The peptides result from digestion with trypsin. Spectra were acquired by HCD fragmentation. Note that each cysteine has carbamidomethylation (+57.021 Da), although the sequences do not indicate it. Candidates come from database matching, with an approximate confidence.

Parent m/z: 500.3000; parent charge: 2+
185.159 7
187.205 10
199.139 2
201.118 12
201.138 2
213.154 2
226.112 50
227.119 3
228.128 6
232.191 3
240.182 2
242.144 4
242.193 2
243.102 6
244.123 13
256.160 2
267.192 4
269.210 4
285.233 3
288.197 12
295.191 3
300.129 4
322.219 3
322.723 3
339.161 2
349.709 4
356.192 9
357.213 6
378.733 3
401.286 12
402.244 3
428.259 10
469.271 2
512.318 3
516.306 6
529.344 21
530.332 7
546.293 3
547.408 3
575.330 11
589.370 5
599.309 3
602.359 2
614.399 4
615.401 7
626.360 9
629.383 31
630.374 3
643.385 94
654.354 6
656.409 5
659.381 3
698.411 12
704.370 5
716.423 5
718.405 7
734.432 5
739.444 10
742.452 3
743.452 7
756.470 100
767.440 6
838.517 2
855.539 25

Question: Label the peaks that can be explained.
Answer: {"401.29": "y3 +ILR", "529.34": "y4 +Q", "643.39": "y5 +N", "756.47": "y6 +L", "378.73": "y6++", "855.54": "y7 +V", "357.21": "b3 +[+43.0058]-TVL", "599.31": "b5 +NQ", "512.32": "y4-NH3", "626.36": "y5-NH3", "739.44": "y6-NH3", "838.52": "y7-NH3", "356.19": "int(LNQ)"}

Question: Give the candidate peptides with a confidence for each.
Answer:
1. [+43.0058]-TVLNQILR	0.99

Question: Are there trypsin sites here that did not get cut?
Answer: Missed sites: 0.

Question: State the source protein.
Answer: E3 ubiquitin-protein ligase HUWE1 (HUWE1, Q7Z6Z7), residues 3964 to 3971.